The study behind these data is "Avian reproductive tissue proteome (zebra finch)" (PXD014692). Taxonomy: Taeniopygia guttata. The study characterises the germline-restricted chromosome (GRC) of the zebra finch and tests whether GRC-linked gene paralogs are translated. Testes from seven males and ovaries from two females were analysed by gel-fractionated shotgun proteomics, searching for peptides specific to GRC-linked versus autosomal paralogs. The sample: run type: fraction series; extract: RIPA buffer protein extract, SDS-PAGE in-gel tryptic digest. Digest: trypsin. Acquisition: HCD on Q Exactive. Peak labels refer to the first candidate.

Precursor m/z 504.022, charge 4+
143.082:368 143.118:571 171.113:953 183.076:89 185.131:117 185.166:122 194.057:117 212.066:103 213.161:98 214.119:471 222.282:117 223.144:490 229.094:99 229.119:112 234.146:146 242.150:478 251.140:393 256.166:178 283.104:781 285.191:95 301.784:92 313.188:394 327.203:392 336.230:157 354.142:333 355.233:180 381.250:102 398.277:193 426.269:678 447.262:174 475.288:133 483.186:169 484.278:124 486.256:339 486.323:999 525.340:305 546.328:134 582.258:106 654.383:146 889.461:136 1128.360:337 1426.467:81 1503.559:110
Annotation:
  171.11 b2
  426.27 b5
  143.12 a2
  242.15 b3
  214.12 internal-AAA
  313.19 b4
  327.20 internal-AAAL
  486.26 y10-NH3²⁺
  525.34 b6
  398.28 a5
  355.23 internal-AALV
  256.17 internal-AAL
  654.38 b7
  234.15 y2
  889.46 y9
  546.33 y6
  475.29 y5
  285.19 a4
Proposed peptide: VAAALVEAANNVDDLAGALSK via the M+1 peak (prob. 0.90)
Explained intensity: 51%
Bonds covered: 10 of 20
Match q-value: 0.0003
Neutral mass: 2012.059 Da (M+1 peak)
Stretches of unproven order: V1-A2, A8-V12, D13-L15, G17-L19, S20-K21